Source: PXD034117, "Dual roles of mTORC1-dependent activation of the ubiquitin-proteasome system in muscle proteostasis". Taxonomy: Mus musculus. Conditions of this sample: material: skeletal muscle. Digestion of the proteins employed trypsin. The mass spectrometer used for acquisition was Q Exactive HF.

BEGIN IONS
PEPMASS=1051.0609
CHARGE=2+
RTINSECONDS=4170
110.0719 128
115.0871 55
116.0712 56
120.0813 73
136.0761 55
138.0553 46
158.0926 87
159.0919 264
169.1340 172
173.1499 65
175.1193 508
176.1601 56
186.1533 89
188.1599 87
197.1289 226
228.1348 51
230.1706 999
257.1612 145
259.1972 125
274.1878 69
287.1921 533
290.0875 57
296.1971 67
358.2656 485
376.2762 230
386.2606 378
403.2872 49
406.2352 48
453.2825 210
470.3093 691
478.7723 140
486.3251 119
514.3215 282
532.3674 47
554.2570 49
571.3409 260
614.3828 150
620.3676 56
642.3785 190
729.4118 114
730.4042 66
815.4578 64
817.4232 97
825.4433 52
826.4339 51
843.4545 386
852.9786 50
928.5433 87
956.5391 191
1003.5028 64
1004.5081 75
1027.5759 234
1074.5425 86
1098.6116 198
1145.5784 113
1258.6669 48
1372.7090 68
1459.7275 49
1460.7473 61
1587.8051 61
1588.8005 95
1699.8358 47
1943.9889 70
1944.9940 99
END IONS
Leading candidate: (tmt)-GVQGASNLAAWSMEPVVR
Assignment confidence: 99%
Error: +4.0 ppm
Intensity explained: 82%
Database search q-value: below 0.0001
Source protein: Perilipin-1 (Plin1, Q8CGN5)
Residues: 61-78
Measured neutral mass: 2100.107 Da
What each peak is: 175.1193 -> y1; 274.1878 -> y2; 470.3093 -> y4; 817.4232 -> y7; 1003.5028 -> y8; 1074.5425 -> y9; 1145.5784 -> y10; 1258.6669 -> y11; 1372.7090 -> y12; 1459.7275 -> y13; 1587.8051 -> y15; 287.1921 -> b1; 386.2606 -> b2; 514.3215 -> b3; 571.3409 -> b4; 642.3785 -> b5; 729.4118 -> b6; 843.4545 -> b7; 956.5391 -> b8; 1027.5759 -> b9; 1098.6116 -> b10; 158.0926 -> y1-NH3; 257.1612 -> y2-NH3; 453.2825 -> y4-NH3; 825.4433 -> b7-H2O; 826.4339 -> b7-NH3; 259.1972 -> a1; 358.2656 -> a2; 486.3251 -> a3; 614.3828 -> a5; 815.4578 -> a7; 928.5433 -> a8; 169.1340 -> int(PV-CO); 197.1289 -> int(PV); 228.1348 -> int(VQ); 296.1971 -> int(PVV); 159.0919 -> imm W; 230.1706 -> whole tag; 1004.5081 -> y8 isotope; 1588.8005 -> y15 isotope